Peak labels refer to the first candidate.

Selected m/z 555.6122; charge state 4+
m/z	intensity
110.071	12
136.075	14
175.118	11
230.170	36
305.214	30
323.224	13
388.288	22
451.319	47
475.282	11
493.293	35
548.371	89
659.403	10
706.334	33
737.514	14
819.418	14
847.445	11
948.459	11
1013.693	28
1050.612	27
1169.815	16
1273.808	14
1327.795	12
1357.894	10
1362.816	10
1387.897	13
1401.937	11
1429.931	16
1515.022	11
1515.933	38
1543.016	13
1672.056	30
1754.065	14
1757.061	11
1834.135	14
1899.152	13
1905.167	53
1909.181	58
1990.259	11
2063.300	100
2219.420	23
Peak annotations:
- 451.319: y1+ +K[+304.2071]
- 548.371: y2+ +P
- 1050.612: y6+
- 737.514: b1+ +[+304.2071]-K[+304.2071]
- 1169.815: b2+ +K[+304.2071]
- 1429.931: b4+ +PY
- 1543.016: b5+ +L
- 1672.056: b6+ +E
- 659.403: y3-H2O+
- 1401.937: a4+
- 1515.022: a5+
- 2219.420: precursor+
- 136.075: Imm-Y
- 305.214: cleaved tag
Likeliest peptide: [+304.2071]-K[+304.2071]K[+304.2071]PYLEPK[+304.2071]
Confidence: confident
Other contenders: none found
Modifications: a TMTpro tag on the N-terminus, a TMTpro tag on K1, a TMTpro tag on K2 and a TMTpro tag on K8 | Formula: C80[13C]28H179N15[15N]8O24 | Precursor error: +0.1 ppm | Share of listed intensity explained: 37% | Protein: Ubiquitin carboxyl-terminal hydrolase 4 (Usp4, P35123) | Location: 414-421 | Organism: Mus musculus | Observed mass: 2218.420 Da | Order not fixed by the main ion series: P3-Y4

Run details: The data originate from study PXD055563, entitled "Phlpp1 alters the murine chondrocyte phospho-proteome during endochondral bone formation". Organism of origin: Mus musculus. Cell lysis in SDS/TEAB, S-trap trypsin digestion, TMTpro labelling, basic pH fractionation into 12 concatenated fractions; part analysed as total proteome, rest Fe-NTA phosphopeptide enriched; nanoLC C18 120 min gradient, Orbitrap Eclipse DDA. Protease for the digest: trypsin.